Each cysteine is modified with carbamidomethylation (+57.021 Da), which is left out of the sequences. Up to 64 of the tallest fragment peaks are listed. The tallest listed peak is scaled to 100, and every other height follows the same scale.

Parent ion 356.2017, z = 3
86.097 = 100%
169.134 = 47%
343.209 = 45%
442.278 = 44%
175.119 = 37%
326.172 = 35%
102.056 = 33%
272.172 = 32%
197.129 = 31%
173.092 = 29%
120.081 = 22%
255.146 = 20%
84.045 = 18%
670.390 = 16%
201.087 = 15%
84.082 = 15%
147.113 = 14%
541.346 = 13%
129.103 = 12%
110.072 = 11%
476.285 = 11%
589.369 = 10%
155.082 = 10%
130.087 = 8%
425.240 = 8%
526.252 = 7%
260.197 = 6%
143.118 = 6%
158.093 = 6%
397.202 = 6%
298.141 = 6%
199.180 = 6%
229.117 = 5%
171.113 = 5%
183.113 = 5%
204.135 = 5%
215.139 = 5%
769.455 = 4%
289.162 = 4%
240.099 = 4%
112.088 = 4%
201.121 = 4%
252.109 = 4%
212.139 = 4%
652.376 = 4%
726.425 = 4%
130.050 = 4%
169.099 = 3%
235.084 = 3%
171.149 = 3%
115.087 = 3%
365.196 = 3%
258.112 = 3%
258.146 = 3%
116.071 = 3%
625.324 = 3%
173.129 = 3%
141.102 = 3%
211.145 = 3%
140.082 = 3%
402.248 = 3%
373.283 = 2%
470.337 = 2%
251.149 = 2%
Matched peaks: 175.119 y1, 272.172 y2, 343.209 y3, 442.278 y4, 541.346 y5, 670.390 y6, 769.455 y7, 201.087 b2, 298.141 b3, 526.252 b5, 625.324 b6, 158.093 y1-NH3, 255.146 y2-NH3, 652.376 y6-H2O, 173.092 a2, 326.172 int EPV, 425.240 int PVEV, 84.045 immonium E-H2O, 102.056 immonium E, 112.088 immonium R-NH3
Proposed sequence: AEPVEVVAPR - very high
Elemental formula: C47H79N13O15
Calculated monoisotopic mass: 1065.5819 Da
Intensity explained: 48%
Protein: Poly [ADP-ribose] polymerase 1 (PARP1, P09874)

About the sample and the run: The sample derives from Homo sapiens. Sample details: material: cell line; strain: HEYA8. The proteins underwent trypsin digestion. Fragmentation mode: HCD.